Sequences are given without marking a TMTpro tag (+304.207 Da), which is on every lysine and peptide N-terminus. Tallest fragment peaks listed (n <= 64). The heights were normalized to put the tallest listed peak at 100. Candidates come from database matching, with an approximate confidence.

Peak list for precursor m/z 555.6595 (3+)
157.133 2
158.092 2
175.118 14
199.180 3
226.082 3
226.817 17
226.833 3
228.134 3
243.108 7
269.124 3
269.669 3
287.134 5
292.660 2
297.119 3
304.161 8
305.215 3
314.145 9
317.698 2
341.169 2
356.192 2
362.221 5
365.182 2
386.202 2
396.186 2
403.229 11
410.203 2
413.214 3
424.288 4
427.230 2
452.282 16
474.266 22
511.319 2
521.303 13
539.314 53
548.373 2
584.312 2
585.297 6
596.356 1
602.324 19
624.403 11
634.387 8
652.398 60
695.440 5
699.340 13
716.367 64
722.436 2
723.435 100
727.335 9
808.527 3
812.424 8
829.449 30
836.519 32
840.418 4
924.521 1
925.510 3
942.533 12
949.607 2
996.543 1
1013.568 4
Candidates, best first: {"FSIALLNQAVER": "99%"}
Formula: C69[13C]7H126N18[15N]2O21; Calculated monoisotopic mass: 1663.9582 Da; Bond coverage: 11 of 11
What each peak is: 723.435 [b4], 716.367 [y6], 652.398 [b3], 539.314 [b2], 836.519 [b5], 829.449 [y7], 474.266 [y4], 602.324 [y5], 452.282 [b1], 175.118 [y1], 699.340 [y6-NH3], 521.303 [b2-H2O], 942.533 [y8], 403.229 [y3], 624.403 [a3], 314.145 [int(NQA)], 634.387 [b3-H2O], 304.161 [y2], 812.424 [y7-NH3], 243.108 [int(NQ)], 585.297 [y5-NH3], 695.440 [a4], 287.134 [y2-NH3], 1013.568 [y9], 424.288 [a1], 925.510 [y8-NH3], 808.527 [a5], 228.134 [int(LN)], 413.214 [int(NQAV)], 305.215 [whole tag], 584.312 [y5-H2O], 511.319 [a2], 356.192 [int(LNQ)], 386.202 [y3-NH3], 427.230 [int(LNQA)], 949.607 [b6], 158.092 [y1-NH3], 292.660 [y5-H2O^2+], 996.543 [y9-NH3], 924.521 [y8-H2O]

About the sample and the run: Proteins were cut into peptides with trypsin. Tandem mass spectra were obtained on Orbitrap Fusion Lumos.